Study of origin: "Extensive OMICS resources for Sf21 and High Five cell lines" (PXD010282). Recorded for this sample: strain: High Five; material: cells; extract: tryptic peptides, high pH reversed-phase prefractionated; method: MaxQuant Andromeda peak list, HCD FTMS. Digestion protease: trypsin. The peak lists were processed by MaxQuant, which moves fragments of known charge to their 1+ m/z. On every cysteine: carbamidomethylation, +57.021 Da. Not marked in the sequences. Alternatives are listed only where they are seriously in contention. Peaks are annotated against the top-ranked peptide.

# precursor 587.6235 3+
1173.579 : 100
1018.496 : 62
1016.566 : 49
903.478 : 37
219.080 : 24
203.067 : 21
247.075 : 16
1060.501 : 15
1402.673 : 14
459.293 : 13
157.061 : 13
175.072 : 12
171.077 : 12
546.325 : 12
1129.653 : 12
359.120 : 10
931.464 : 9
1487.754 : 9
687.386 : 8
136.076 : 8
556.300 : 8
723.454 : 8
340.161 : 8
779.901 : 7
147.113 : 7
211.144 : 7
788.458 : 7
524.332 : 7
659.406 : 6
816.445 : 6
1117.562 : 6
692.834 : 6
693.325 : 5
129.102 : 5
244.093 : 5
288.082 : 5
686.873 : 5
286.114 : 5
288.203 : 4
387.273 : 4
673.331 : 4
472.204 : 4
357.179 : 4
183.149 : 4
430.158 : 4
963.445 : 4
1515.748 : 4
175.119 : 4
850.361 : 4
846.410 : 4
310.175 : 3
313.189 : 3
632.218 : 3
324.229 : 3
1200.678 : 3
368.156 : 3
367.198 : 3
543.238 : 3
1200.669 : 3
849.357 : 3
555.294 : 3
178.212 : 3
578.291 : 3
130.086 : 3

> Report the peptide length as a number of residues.
Length: 17 residues.

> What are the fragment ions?
129.102 is y1-H2O | 130.086 is y1-NH3 | 147.113 is y1 | 175.072 is a2 | 203.067 is b2 | 244.093 is internal ADG | 288.082 is internal DGD | 313.189 is internal PSK | 357.179 is internal GDAI | 359.120 is internal DADG | 459.293 is y4 | 546.325 is y5 | 632.218 is b7 | 659.406 is y6 | 686.873 is y13(2+) | 779.901 is y15(2+) | 788.458 is y7 | 903.478 is y8 | 1016.566 is y9 | 1129.653 is y10 | 1200.678 is y11 | 1487.754 is y14

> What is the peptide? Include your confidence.
SDADGDAIIDEISPSKK (99%)

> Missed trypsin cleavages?
Missed cleavages: 1; C-terminal to K16.

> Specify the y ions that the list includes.
y1, y4, y5, y6, y7, y8, y9, y10, y11, y13, y14 and y15.